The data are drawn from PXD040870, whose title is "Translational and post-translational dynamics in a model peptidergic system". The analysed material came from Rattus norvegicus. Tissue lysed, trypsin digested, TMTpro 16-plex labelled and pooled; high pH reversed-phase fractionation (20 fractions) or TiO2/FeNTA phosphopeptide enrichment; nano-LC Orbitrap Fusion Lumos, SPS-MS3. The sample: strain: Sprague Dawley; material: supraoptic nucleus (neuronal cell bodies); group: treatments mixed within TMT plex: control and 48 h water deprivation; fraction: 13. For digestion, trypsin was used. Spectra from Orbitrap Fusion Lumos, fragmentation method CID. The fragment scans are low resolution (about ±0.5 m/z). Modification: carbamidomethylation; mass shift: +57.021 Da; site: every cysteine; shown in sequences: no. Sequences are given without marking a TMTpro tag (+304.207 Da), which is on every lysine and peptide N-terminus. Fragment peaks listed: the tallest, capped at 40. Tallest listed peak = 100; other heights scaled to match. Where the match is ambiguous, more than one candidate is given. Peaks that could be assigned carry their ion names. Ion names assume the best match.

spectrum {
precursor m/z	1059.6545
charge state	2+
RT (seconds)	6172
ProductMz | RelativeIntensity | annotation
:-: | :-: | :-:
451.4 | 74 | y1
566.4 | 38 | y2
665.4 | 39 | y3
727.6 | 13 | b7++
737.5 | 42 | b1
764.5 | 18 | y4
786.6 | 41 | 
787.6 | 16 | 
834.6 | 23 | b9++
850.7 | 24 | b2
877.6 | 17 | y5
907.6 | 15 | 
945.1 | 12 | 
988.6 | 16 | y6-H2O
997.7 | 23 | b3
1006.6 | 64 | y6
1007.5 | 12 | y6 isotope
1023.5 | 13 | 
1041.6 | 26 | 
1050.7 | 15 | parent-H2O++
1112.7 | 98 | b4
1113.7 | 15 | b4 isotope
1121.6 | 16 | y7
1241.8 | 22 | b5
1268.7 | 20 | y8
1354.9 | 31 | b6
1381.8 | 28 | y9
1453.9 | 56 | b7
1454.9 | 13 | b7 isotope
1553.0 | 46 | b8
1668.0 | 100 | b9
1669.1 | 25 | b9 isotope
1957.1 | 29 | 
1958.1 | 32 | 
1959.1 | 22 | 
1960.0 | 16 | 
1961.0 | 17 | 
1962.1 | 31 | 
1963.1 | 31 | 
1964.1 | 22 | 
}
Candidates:
* KLFDELVVDK (0.99)
Chemical formula: C80[13C]21H167N15[15N]6O26 | Calculated monoisotopic mass: 2117.2918 Da | Matched intensity: 73% | Cleavages seen: 9 of 9 | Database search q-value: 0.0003 | Observed mass: 2117.294 Da | Order not shown by the fragments: none